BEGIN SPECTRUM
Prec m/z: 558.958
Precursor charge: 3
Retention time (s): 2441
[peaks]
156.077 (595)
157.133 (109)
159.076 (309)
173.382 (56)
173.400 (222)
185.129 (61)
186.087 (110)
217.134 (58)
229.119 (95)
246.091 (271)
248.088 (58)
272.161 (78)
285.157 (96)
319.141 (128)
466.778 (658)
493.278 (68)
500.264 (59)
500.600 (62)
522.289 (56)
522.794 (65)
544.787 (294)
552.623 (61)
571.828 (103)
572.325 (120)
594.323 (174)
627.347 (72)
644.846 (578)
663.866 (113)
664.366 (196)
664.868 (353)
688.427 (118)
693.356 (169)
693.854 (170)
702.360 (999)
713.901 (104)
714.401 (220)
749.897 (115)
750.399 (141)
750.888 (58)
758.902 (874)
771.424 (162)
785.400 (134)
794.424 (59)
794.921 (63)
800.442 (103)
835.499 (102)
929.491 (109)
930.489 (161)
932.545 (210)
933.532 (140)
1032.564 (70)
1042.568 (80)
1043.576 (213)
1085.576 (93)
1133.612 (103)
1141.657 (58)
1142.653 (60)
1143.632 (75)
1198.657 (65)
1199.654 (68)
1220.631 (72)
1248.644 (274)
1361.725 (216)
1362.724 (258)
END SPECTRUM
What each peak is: y1+ 156.077 | y2+ 319.141 | y7+ 785.400 | y9++ 544.787 | y10++ 594.323 | y11++ 644.846 | y12++ 702.360 | y13++ 758.902 | y14++ 794.424 | b2+ 159.076 | b3+ 272.161 | y12-H2O++ 693.356 | y13-H2O++ 749.897 | internal AL-CO 157.133 | internal AL 185.129 | internal AN 186.087 | internal LD 229.119 | y12-H2O++ isotope 693.854 | y13-H2O++ isotope 750.399 | y14++ isotope 794.921
Proposed peptide: SALDTVFRPLANAYH, 99%
Modified residues: none
Molecular formula: C76H115N21O22
Calculated monoisotopic mass: 1673.8526 Da
Organism: Ferrimicrobium acidiphilum
Neutral mass: 1673.852 Da
Termini: one end was not made by the enzyme

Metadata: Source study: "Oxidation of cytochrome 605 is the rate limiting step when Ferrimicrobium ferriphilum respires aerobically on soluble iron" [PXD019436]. The origin of the sample is Ferrimicrobium acidiphilum DSM 19497. The sample: run type: fraction series; strain: DSM 19497; material: cells; fraction: basic reverse phase fraction 02. Digestion of the proteins employed trypsin. Instrument: Orbitrap Fusion; fragmentation: HCD.